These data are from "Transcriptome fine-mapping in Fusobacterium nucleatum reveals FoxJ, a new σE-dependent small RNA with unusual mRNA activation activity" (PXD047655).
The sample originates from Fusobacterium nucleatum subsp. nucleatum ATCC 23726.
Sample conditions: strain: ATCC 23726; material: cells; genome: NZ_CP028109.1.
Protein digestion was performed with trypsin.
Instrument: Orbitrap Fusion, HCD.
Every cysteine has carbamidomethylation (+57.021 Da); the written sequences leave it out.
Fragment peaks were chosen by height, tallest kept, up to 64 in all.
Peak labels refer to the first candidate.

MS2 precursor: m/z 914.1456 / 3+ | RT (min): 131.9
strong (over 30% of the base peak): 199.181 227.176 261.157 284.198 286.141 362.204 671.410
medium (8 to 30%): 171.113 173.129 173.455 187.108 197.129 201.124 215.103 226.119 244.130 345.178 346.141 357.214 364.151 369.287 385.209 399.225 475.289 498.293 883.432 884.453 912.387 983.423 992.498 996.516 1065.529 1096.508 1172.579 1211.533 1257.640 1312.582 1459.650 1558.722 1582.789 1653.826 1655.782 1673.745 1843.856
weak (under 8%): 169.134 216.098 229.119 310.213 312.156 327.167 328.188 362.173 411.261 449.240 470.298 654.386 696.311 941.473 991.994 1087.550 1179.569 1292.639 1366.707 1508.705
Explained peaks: 261.157 = y2, 362.204 = y3, 475.289 = y4, 671.410 = y6, 1366.707 = y11, 1582.789 = y13, 1653.826 = y14, 941.473 = y16^2, 991.994 = y17^2, 1065.529 = y18^2, 1172.579 = y20^2, 1257.640 = y22^2, 227.176 = b2, 284.198 = b3, 244.130 = y2-17, 345.178 = y3-17, 654.386 = y6-17, 385.209 = y7-17^2, 199.181 = a2, 169.134 = PV-28 internal, 171.113 = LG internal, 187.108 = DV-28 internal, 197.129 = PV internal, 201.124 = ID-28 internal, 215.103 = DV internal, 216.098 = TN internal, 229.119 = ID internal, 286.141 = GID internal, 310.213 = PVI internal, 312.156 = DPV internal, 328.188 = IDV internal, 346.141 = FTD-18 internal, 362.173 = DVF internal, 364.151 = FTD internal, 399.225 = LGID internal, 411.261 = PVIT internal, 992.498 = y17^2 13C
Ranked matches:
- LLGIDVFTDIASEFRYNDPVITNK (99%)
Modified residues: none; Protein: Glutamine--fructose-6-phosphate aminotransferase [isomerizing] (glmS, Q8RG65); Taxon: Fusobacterium nucleatum; Neutral mass: 2739.415 Da